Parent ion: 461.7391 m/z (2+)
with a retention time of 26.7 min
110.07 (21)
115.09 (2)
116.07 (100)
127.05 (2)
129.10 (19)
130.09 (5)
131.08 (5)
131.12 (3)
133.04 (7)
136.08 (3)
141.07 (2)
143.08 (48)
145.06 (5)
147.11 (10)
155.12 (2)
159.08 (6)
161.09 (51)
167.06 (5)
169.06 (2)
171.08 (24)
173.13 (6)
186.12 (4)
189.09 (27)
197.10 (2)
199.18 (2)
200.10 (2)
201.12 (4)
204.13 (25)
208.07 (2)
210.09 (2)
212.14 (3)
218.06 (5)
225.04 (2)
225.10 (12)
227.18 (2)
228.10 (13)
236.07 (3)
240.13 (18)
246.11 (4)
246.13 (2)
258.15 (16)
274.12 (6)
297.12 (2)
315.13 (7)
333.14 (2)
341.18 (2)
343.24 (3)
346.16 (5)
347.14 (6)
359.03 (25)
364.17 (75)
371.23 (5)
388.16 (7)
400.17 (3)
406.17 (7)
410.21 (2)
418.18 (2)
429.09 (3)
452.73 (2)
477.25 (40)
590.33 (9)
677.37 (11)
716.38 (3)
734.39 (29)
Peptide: STGSIIC[Carbamidomethyl]GK
Certainty: 99%
Other contenders: none
Monoisotopic mass: 921.4590 Da | Error: +5.1 ppm | Matched intensity: 63% | Cleavages seen: 7 of 8 | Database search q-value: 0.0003 | Protein match: Complement factor H (CFH, F7E3H8) | Location: 555-563 | Species: Equus caballus | Order taken from the database: S1-T2
Interpreted peaks: 147.11 (y1) | 204.13 (y2) | 364.17 (y3) | 477.25 (y4) | 590.33 (y5) | 677.37 (y6) | 734.39 (y7) | 189.09 (b2) | 246.11 (b3) | 333.14 (b4) | 129.10 (y1-H2O) | 130.09 (y1-NH3) | 186.12 (y2-H2O) | 346.16 (y3-H2O) | 347.14 (y3-NH3) | 716.38 (y7-H2O) | 171.08 (b2-H2O) | 228.10 (b3-H2O) | 315.13 (b4-H2O) | 161.09 (a2) | 452.73 (prec-H2O²⁺) | 127.05 (int(GS-H2O)) | 131.08 (int(TG-CO)) | 141.07 (int(TG-H2O)) | 145.06 (int(GS)) | 159.08 (int(TG)) | 173.13 (int(SI-CO)) | 199.18 (int(II-CO)) | 201.12 (int(SI)) | 218.06 (int(C[Carbamidomethyl]G)) | 227.18 (int(II)) | 240.13 (int(GSI-H2O)) | 246.13 (int(IC[Carbamidomethyl]-CO)) | 258.15 (int(GSI)) | 274.12 (int(IC[Carbamidomethyl])) | 371.23 (int(GSII)) | 133.04 (immonium C(cam))

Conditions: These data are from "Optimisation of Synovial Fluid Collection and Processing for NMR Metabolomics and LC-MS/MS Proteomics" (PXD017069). Organism: Equus caballus. The sample: material: synovial fluid; digestion: Lys-C then trypsin. The sample was digested using trypsin. Spectra were acquired on Q Exactive.